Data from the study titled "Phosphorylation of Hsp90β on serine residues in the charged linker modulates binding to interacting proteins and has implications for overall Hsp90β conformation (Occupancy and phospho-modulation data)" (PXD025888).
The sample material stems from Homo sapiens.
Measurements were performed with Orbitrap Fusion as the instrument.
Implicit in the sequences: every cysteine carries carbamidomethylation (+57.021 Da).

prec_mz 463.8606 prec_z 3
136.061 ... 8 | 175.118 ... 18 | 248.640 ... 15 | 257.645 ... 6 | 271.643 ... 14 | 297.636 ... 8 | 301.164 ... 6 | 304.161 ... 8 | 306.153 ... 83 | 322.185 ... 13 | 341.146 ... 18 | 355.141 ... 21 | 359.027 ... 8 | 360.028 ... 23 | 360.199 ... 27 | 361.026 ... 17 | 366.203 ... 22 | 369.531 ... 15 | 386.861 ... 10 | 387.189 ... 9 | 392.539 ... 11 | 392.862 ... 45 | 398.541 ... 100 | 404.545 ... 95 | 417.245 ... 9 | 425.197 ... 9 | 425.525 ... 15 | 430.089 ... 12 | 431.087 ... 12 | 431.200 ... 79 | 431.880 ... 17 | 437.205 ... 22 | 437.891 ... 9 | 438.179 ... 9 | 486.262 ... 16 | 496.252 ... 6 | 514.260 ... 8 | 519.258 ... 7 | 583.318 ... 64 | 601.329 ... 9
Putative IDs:
1. DNRRS(ph)PS(ph)LER	0.99
PTMs: phosphorylation on S5 and phosphorylation on S7; Elemental formula: C48H86N20O24P2; Monoisotopic mass: 1388.5599 Da; Mass error: +0.0 ppm
Peak labels:
y1 175.118
b4 2+ 271.643
y2 304.161
b5-H3PO4 2+ 306.153
b5 2+ 355.141
y3 417.245
parent-H3PO4 3+ 431.200
b7-H3PO4 2+ 438.179
y4-H3PO4 486.262
y5-H3PO4 583.318